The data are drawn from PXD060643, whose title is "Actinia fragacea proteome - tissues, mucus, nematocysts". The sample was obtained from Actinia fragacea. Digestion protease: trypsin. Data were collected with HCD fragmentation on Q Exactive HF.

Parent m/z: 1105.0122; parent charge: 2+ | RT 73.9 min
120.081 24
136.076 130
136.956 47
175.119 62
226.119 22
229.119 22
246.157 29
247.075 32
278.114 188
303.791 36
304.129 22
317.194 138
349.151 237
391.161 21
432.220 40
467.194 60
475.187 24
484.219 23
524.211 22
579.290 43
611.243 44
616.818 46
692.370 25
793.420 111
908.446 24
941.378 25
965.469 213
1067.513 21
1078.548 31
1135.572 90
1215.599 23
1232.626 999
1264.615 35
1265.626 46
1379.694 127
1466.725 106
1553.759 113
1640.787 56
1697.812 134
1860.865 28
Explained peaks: 120.081 Imm-F; 136.076 Imm-Y; 175.119 y1; 246.157 y2; 278.114 b2; 317.194 y3; 349.151 b3; 432.220 y4; 579.290 y5; 616.818 y12++; 692.370 y6; 793.420 y7; 908.446 y8; 965.469 y9; 1078.548 y10; 1135.572 y11; 1215.599 y12-NH3; 1232.626 y12; 1379.694 y13; 1466.725 y14; 1553.759 y15; 1640.787 y16; 1697.812 y17; 1860.865 y18
Candidate: YNAYGSSSFPGIGDTLFDAAR (0.99)
Mods: none
Formula: C99H141N25O33
Order not shown by the fragments: Y1-N2